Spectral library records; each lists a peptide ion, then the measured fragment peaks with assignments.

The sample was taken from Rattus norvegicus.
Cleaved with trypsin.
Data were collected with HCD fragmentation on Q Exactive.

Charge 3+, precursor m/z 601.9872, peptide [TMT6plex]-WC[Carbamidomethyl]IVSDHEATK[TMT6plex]
110.071 ... 100 = imm. H
173.149 ... 4
178.231 ... 11
225.098 ... 8 = internal DH-CO
230.170 ... 41 = cleaved tag
236.066 ... 4
239.113 ... 5 = internal HE-CO
245.128 ... 6
246.127 ... 4
249.097 ... 3 = internal HE-H2O
253.093 ... 6 = internal DH
267.108 ... 10 = internal HE
274.646 ... 7
288.644 ... 4
312.130 ... 3
322.115 ... 6 = internal SDH-H2O
331.187 ... 4
340.125 ... 6 = internal SDH
343.254 ... 2
376.275 ... 33 = y1
382.134 ... 3 = internal DHE
388.255 ... 4 = a1
389.724 ... 2
394.720 ... 3
407.734 ... 11 = y5^2+
416.249 ... 15 = b1
438.236 ... 2
456.338 ... 3
469.167 ... 4 = internal SDHE
477.322 ... 47 = y2
485.270 ... 6
530.348 ... 5 = y3-H2O
541.276 ... 5
548.290 ... 7
548.359 ... 82 = y3
550.280 ... 15
555.272 ... 3 = b7-H2O^2+
555.327 ... 3
564.279 ... 17 = b7^2+
576.279 ... 53 = b2
595.982 ... 5 = precursor-H2O^3+
598.354 ... 3
614.803 ... 3
619.794 ... 4 = b8-H2O^2+
628.799 ... 10 = b8^2+
659.393 ... 13 = y4-H2O
661.365 ... 14 = a3
664.319 ... 4 = b9^2+
677.402 ... 55 = y4
689.363 ... 49 = b3
718.424 ... 3
760.435 ... 5 = a4
788.432 ... 28 = b4
814.461 ... 10 = y5
824.985 ... 6
825.482 ... 8
857.449 ... 3 = b5-H2O
875.462 ... 12 = b5
918.508 ... 5
929.488 ... 3 = y6
972.482 ... 6 = b6-H2O
990.490 ... 91 = b6
998.506 ... 3 = y7-H2O
1016.518 ... 6 = y7
Probability correct: 0.99

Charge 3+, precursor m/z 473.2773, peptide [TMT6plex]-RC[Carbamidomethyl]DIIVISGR
110.072 ... 2
112.087 ... 3 = imm. R-NH3
115.087 ... 3
116.071 ... 3
133.043 ... 1 = imm. C(cam)
158.092 ... 9 = y1-NH3
172.108 ... 2
175.119 ... 11 = y1
185.165 ... 5 = internal IV-CO
193.639 ... 4 = b1^2+
199.181 ... 2 = internal II-CO
201.123 ... 1 = internal IS
213.160 ... 5 = internal IV
215.114 ... 5 = y2-NH3
227.175 ... 5 = internal II
230.170 ... 3 = cleaved tag
232.141 ... 3 = y2
256.139 ... 1
259.657 ... 8
273.655 ... 4 = b2^2+
282.168 ... 3
282.659 ... 3
295.176 ... 32
302.146 ... 10 = y3-NH3
319.172 ... 11 = y3
326.244 ... 3 = internal IIV
330.667 ... 2
331.168 ... 100 = b3^2+
344.249 ... 1
365.199 ... 1
369.244 ... 2
386.272 ... 2 = b1
387.218 ... 4
387.710 ... 12 = b4^2+
415.229 ... 2 = y4-NH3
416.786 ... 1
430.255 ... 7
432.256 ... 17 = y4
443.760 ... 2
444.252 ... 13 = b5^2+
467.272 ... 1 = precursor-H2O^3+
479.311 ... 2
479.789 ... 4
493.786 ... 10 = b6^2+
518.817 ... 2
529.276 ... 3 = b2-NH3
531.325 ... 23 = y5
550.328 ... 2 = b7^2+
619.307 ... 2
623.340 ... 2
631.350 ... 2
631.853 ... 4
632.352 ... 6
644.302 ... 19 = b3-NH3
644.409 ... 10 = y6
661.327 ... 6 = b3
757.385 ... 7 = b4-NH3
757.492 ... 14 = y7
767.476 ... 2
774.411 ... 4 = b4
870.470 ... 3 = b5-NH3
887.498 ... 3 = b5
958.569 ... 2 = a6
986.563 ... 2 = b6
Probability correct: 0.99